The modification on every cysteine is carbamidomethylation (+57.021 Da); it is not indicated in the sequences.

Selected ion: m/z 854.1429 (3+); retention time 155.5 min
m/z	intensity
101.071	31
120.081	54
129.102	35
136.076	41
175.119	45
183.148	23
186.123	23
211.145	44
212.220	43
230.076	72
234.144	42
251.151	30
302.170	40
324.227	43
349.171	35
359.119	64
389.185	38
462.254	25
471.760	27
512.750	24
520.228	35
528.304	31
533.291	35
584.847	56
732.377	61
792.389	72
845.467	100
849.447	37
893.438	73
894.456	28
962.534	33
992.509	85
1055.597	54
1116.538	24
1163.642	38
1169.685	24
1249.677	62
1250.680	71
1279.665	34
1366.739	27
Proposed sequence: M[+15.9949]LQMLVLPLIISSLVTGMAALDSK
Conf.: 0.90
Other contenders: MLQM[+15.9949]LVLPLIISSLVTGMAALDSK 0.05
Calculated mass: 2559.4090 Da | Share of listed intensity explained: 45% | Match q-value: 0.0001 | Neutral mass: 2559.407 Da
Ion assignments (best match): 234.144 y2; 349.171 y3; 462.254 y4; 533.291 y5; 792.389 y8; 893.438 y9; 992.509 y10; 1279.665 y13; 389.185 b3; 520.228 b4; 732.377 b6; 845.467 b7; 1055.597 b9; 129.102 y1-H2O; 324.227 internal-LPL; 101.071 Q immonium

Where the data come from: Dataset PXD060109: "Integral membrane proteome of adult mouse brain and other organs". The sample originates from Mus musculus. Recorded for this sample: genotype: wild type; material: forebrain; extract: integral membrane fraction (carbonate-extracted); time: adult. Proteins were digested with trypsin.